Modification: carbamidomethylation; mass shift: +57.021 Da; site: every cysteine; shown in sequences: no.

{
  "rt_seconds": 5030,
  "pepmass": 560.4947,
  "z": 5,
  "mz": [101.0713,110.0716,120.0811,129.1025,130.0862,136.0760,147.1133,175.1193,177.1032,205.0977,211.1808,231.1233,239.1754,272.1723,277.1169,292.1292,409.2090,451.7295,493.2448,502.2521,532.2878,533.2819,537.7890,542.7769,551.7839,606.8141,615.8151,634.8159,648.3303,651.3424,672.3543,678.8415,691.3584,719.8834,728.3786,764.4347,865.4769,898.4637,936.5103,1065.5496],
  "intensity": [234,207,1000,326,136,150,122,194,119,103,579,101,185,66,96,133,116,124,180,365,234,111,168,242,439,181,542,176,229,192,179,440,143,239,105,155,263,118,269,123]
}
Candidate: KHLAEHADTVQLVSGFEATINKFDK (0.99)
Mods: none | Calculated monoisotopic mass: 2797.4399 Da | Error: -1.0 ppm | From protein: Gamma-tubulin complex component 2 (TUBGCP2, Q9BSJ2) | Species: Homo sapiens | Observed mass: 2797.437 Da | Order not shown by the fragments: K1-D8, S14-G15, N21-K22, F23-D24
Ion assignments: 147.1133 y1; 409.2090 y3; 651.3424 y5; 764.4347 y6; 865.4769 y7; 936.5103 y8; 1065.5496 y9; 533.2819 y9^2; 606.8141 y10^2; 678.8415 y12^2; 728.3786 y13^2; 451.7295 b8^2; 502.2521 b9^2; 551.7839 b10^2; 615.8151 b11^2; 672.3543 b12^2; 129.1025 y1-H2O; 130.0862 y1-NH3; 493.2448 b9-H2O^2; 542.7769 b10-H2O^2; 177.1032 internal GF-CO; 205.0977 internal GF; 277.1169 internal FE; 292.1292 internal SGF; 101.0713 imm. Q; 110.0716 imm. H; 120.0811 imm. F

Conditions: The sample comes from Homo sapiens. Sample details: material: kidney tissue; method: LC-MS/MS, Q Exactive HF. Proteolytic enzyme: trypsin. Fragmentation type: HCD.